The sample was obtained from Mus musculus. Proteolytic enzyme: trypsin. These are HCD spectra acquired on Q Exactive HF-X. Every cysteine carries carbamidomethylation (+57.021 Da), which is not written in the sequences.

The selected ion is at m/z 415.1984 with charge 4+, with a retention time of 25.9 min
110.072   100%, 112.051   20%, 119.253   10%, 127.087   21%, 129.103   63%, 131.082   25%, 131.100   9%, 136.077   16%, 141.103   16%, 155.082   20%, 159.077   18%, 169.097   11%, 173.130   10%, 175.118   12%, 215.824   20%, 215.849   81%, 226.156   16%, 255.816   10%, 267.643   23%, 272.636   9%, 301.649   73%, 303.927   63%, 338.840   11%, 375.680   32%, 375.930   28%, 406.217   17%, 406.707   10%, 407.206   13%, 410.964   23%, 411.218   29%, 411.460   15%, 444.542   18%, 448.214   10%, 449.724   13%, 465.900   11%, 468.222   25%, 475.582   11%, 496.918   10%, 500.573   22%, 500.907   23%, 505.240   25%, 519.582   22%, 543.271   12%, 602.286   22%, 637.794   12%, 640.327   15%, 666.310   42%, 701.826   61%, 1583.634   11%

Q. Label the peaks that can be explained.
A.
* 175.118 = y1
* 448.214 = y4
* 505.240 = y5
* 602.286 = y6
* 301.649 = y6²⁺
* 637.794 = y11²⁺
* 666.310 = y12²⁺
* 444.542 = y12³⁺
* 701.826 = y13²⁺
* 468.222 = y13³⁺
* 500.573 = y14³⁺
* 375.680 = y14⁴⁺
* 519.582 = y15³⁺
* 159.077 = b2
* 131.082 = a2
* 127.087 = internal-GP-CO
* 141.103 = internal-PA-CO
* 155.082 = internal-GP
* 169.097 = internal-PA
* 110.072 = Imm-H
* 136.077 = Imm-Y
* 375.930 = y14⁴⁺+i
* 500.907 = y14³⁺+i

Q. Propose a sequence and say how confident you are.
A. TGPAGSEYRHPGASDR (high, 99%)